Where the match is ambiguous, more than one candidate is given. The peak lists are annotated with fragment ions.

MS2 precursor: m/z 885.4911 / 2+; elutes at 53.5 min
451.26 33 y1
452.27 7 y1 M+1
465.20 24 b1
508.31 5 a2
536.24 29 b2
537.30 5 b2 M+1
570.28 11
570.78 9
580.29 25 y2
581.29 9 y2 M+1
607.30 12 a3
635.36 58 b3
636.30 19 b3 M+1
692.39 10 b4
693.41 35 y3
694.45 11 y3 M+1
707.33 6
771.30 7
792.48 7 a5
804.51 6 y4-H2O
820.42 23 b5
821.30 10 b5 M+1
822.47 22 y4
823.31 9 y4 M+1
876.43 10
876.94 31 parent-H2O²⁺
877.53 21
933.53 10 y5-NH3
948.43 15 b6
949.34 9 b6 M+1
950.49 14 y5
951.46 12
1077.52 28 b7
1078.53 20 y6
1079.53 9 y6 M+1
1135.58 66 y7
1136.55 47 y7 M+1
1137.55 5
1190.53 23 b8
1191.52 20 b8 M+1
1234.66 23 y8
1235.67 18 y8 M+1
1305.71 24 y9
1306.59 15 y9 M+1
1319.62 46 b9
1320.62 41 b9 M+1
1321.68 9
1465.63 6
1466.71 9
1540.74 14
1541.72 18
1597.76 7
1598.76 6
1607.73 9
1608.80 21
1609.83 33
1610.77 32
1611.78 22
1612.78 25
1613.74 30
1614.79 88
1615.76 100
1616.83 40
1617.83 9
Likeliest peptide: [+304.2071]-C[+57.0215]AVGQQELEK[+304.2071] (firm, 99%)
Mods: a TMTpro tag on the N-terminus, carbamidomethylation on C1 and a TMTpro tag on K10 | Precursor mass error: +2.1 ppm | Matched intensity: 59% | Backbone bonds with an ion: 9 of 9 | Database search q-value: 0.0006 | Measured neutral mass: 1768.968 Da | Peptide ends: one end was not made by the enzyme | Residues whose order the peaks leave open: none

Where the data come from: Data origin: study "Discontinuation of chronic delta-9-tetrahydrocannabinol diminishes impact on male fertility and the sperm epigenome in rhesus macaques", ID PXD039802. Biological source: Macaca mulatta. Experimental condition: run type: fraction series; material: seminal fluid; mixed conditions: pre-THC, moderate THC, heavy THC and post-discontinuation samples plus pooled reference. Proteolysis was carried out with trypsin. Note that the instrument was Orbitrap Fusion. MS2 resolution: low (0.5 m/z tolerance).